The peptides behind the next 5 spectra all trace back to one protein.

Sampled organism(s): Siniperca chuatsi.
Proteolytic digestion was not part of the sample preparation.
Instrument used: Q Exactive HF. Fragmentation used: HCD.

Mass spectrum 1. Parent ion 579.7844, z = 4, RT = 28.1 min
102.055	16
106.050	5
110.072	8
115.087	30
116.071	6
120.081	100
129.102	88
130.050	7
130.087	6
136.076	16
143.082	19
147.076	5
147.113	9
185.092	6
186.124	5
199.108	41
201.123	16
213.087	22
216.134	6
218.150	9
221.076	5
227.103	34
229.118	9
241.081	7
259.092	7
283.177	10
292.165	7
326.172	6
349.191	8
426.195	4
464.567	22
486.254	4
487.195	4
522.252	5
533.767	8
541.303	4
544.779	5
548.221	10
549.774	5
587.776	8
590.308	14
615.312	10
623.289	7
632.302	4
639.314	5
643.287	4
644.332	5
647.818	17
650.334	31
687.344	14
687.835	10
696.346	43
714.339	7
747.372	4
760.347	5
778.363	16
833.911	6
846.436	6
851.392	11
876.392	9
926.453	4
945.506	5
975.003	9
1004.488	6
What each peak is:
147.113	y1 +K
218.150	y2 +A
349.191	y3 +M
486.254	y4 +H
714.339	y6 +NN
851.392	y7 +H
426.195	y7^2
533.767	y9^2 +SK
590.308	y10^2 +L
647.818	y11^2 +D
696.346	y12^2 +P
464.567	y12^3
292.165	b2 +YK
778.363	b6
129.102	y1-H2O
130.087	y1-NH3
201.123	y2-NH3
639.314	y11-NH3^2
687.344	y12-H2O^2
687.835	y12-NH3^2
632.302	b5-NH3
760.347	b6-H2O
1004.488	b8-H2O
185.092	PD-CO internal
213.087	PD internal
216.134	SK internal
229.118	VE internal
241.081	EE-H2O internal
259.092	EE internal
326.172	PDL internal
102.055	Imm-E
110.072	Imm-H
120.081	Imm-F
136.076	Imm-Y
Match: YKVEEEFPDLSKHNNHMAK - 0.99

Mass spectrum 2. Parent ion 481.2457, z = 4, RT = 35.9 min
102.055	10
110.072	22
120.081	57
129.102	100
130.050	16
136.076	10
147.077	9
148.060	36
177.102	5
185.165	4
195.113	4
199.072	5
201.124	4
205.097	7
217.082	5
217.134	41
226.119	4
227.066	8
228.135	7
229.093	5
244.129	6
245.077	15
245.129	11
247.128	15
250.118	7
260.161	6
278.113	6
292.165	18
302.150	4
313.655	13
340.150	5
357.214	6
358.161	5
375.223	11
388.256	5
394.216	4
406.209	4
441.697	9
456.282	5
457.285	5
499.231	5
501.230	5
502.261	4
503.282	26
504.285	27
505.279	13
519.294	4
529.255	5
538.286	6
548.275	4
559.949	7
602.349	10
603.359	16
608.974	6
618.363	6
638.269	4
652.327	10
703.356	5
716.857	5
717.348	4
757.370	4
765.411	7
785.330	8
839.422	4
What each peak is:
148.060	y1 +E
247.128	y2 +V
375.223	y3 +K
538.286	y4 +Y
652.327	y5 +N
765.411	y6 +L
703.356	y11^2
839.422	y14^2 +GNT
559.949	y14^3
608.974	y15^3 +F
245.129	b2 +PF
302.150	b3 +G
441.697	b8^2
130.050	y1-H2O
357.214	y3-H2O
499.231	b5-H2O
217.134	a2
177.102	FG-CO internal
205.097	FG internal
228.135	LN internal
229.093	NN internal
250.118	NY-CO internal
278.113	NY internal
292.165	YK internal
406.209	NYK internal
505.279	NYKV internal
519.294	KLNY internal
102.055	Imm-E
110.072	Imm-H
120.081	Imm-F
136.076	Imm-Y
Match: PFGNTHNNFKLNYKVE - 0.99

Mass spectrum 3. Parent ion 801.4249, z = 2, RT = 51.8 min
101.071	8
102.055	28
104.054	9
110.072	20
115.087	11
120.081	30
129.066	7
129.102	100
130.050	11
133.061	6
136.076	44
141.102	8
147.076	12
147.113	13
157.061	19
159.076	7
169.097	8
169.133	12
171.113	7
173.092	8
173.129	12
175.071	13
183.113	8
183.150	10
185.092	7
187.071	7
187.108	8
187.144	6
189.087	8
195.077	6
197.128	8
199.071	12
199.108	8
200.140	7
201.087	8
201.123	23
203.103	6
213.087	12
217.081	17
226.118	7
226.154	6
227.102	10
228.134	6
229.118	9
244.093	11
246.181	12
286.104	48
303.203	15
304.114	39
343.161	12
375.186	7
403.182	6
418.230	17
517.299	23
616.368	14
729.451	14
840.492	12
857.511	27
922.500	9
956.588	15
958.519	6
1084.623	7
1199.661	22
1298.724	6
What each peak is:
147.113	y1 +K
246.181	y2 +V
303.203	y3 +G
418.230	y4 +D
517.299	y5 +V
616.368	y6 +V
729.451	y7 +L
857.511	y8 +Q
1199.661	y11 +DQV
1298.724	y12 +V
175.071	b2 +SS
304.114	b3 +E
403.182	b4 +V
129.102	y1-H2O
157.061	b2-H2O
286.104	b3-H2O
147.076	a2
375.186	a4
343.161	VDQ internal
101.071	Imm-Q
102.055	Imm-E
Match: SSEVDQVQLVVDGVK - 0.99

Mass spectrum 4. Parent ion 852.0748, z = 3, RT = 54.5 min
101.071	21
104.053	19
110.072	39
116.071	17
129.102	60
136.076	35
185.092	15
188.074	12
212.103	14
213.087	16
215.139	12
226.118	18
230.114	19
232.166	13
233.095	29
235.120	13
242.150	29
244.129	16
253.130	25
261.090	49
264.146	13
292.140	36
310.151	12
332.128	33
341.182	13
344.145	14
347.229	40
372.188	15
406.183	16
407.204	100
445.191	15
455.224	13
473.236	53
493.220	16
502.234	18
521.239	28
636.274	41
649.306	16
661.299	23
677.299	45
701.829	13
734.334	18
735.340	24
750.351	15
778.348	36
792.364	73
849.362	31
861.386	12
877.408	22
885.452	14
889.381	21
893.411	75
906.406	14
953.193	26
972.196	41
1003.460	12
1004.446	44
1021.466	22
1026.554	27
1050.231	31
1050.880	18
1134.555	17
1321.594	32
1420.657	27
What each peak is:
116.071	y1 +P
253.130	y2 +H
310.151	y3 +G
407.204	y4 +P
636.274	y6 +DN
735.340	y7 +V
792.364	y8 +G
893.411	y9 +T
1021.466	y10 +Q
1134.555	y11 +I
244.129	b2 +DK
372.188	b3 +Q
473.236	b4 +T
877.408	b8
1321.594	b12
661.299	b12^2
1420.657	b13 +V
235.120	y2-H2O
292.140	y3-H2O
1003.460	y10-H2O
1004.446	y10-NH3
502.234	y10-H2O^2
226.118	b2-H2O
455.224	b4-H2O
701.829	b13-H2O^2
185.092	PS internal
212.103	NP internal
215.139	TL internal
230.114	QT internal
242.150	IQ internal
344.145	LDD internal
406.183	NPGH internal
445.191	TLDD internal
101.071	Imm-Q
110.072	Imm-H
136.076	Imm-Y
Match: DKQTPSGYTLDDVIQTGVDNPGHP - 0.99

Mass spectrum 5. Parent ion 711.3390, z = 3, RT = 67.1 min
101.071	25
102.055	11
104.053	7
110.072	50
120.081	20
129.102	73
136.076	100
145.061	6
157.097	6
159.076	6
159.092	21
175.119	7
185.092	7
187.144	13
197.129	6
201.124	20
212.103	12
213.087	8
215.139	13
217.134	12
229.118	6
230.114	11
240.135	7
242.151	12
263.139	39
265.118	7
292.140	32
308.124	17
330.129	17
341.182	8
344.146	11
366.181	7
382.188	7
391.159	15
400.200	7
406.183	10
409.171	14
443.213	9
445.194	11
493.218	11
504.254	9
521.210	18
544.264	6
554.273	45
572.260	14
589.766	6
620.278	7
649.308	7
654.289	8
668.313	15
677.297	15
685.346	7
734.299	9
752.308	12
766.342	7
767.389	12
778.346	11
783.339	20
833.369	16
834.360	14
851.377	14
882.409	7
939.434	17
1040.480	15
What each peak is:
263.139	y2 +PF
400.200	y3 +H
554.273	y5 +PG
668.313	y6 +N
783.339	y7 +D
882.409	y8 +V
939.434	y9 +G
1040.480	y10 +T
145.061	b2 +SG
308.124	b3 +Y
409.171	b4 +T
752.308	b7 +LDD
851.377	b8 +V
382.188	y3-H2O
391.159	b4-H2O
734.299	b7-H2O
833.369	b8-H2O
129.102	GV-CO internal
157.097	GV internal
159.076	TG internal
187.144	TL-CO internal
197.129	TL-H2O internal
201.124	LD-CO internal
212.103	NP internal
215.139	TL internal
229.118	LD internal
230.114	QT internal
242.151	IQ internal
265.118	YT internal
292.140	PGH internal
330.129	DDV internal
344.146	LDD internal
406.183	NPGH internal
443.213	LDDV internal
445.194	TLDD internal
101.071	Imm-Q
110.072	Imm-H
120.081	Imm-F
136.076	Imm-Y
Match: SGYTLDDVIQTGVDNPGHPF - 0.99

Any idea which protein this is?
creatine kinase (C7ASM1).

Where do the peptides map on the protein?
PFGNTHNNFKLNYKVE (2-17), YKVEEEFPDLSKHNNHMAK (14-32), DKQTPSGYTLDDVIQTGVDNPGHP (44-67), SGYTLDDVIQTGVDNPGHPF (49-68), SSEVDQVQLVVDGVK (344-358).

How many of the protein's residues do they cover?
Covered: 71 of 381 residues = 19%.